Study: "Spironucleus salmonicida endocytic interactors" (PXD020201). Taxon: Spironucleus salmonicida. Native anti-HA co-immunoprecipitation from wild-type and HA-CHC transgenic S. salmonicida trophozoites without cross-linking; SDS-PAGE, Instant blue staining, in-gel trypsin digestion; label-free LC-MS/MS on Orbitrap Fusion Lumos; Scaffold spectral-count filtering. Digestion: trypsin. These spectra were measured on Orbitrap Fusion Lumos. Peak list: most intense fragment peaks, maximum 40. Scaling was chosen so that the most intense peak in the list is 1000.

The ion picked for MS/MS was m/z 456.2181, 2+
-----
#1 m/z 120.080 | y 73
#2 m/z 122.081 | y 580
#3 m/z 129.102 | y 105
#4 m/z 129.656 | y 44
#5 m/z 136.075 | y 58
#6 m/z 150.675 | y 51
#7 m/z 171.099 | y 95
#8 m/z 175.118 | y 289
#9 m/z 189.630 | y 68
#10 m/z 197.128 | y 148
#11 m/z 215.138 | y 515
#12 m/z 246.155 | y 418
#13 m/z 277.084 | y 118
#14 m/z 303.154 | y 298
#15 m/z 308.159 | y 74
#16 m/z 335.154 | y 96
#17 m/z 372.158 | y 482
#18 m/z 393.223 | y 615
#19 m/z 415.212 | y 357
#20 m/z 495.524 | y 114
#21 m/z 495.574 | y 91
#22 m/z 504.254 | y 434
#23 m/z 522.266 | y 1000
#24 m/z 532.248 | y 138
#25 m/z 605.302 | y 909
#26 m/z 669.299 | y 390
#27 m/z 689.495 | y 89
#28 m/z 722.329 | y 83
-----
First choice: EIM[Oxidation]EFAR
Match confidence: 99%
Other candidates: nothing close
Theoretical neutral mass: 910.4219 Da
Intensity explained: 73%
Backbone bonds with an ion: 5 of 6
Source protein: Serine/threonine-protein phosphatase (SS50377_15266, V6LJP9)
Neutral mass: 910.422 Da
Peaks accounted for:
| m/z | ion |
|---|---|
| 120.080 | imm(F) |
| 175.118 | y1+ |
| 215.138 | a2+ |
| 246.155 | y2+ |
| 277.084 | internal M[Oxidation]E |
| 303.154 | y5-CH4SO++ |
| 335.154 | y5++ |
| 372.158 | b3-H2O+ |
| 393.223 | y3+ |
| 504.254 | y4-H2O+ |
| 522.266 | y4+ |
| 605.302 | y5-CH4SO+ |
| 669.299 | y5+ |